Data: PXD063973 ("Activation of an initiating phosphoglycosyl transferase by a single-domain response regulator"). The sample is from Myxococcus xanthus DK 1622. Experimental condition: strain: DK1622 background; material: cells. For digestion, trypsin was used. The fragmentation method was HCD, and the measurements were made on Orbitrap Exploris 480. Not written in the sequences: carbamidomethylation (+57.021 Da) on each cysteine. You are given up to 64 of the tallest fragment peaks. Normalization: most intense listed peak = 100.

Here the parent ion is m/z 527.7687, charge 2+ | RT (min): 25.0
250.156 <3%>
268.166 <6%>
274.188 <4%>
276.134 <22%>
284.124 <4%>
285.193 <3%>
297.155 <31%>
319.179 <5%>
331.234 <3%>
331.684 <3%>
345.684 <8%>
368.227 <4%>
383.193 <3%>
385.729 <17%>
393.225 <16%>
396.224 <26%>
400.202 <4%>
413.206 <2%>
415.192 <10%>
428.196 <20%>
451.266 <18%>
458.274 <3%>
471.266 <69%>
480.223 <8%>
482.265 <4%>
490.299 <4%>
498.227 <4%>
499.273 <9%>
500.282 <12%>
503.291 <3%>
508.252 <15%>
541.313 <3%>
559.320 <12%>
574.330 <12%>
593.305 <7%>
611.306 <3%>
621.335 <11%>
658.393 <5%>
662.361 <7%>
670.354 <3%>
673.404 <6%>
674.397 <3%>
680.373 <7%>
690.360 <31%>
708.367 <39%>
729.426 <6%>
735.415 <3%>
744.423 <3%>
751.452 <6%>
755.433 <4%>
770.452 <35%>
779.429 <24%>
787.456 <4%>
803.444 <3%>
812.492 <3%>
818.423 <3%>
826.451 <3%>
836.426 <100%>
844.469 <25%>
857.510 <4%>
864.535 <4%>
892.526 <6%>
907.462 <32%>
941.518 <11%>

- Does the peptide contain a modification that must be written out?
  Nope.

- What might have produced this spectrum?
  FAGASLDAFR, 0.99

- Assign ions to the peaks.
  y(8)+ at 836.426, y(6)+ at 708.367, y(9)+ at 907.462, y(6)-H2O+ at 690.360, b(3)+ at 276.134, y(3)+ at 393.225, y(4)+ at 508.252, y(5)+ at 621.335, y(6)-H2O++ at 345.684, y(8)-H2O+ at 818.423

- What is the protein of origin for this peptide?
  FHA domain protein (MXAN_3988, Q1D5A5), residues 14 to 23.

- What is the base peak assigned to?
  Peak at m/z 836.426, assigned y(8)+: the last 8 residues (GASLDAFR), charge 1+.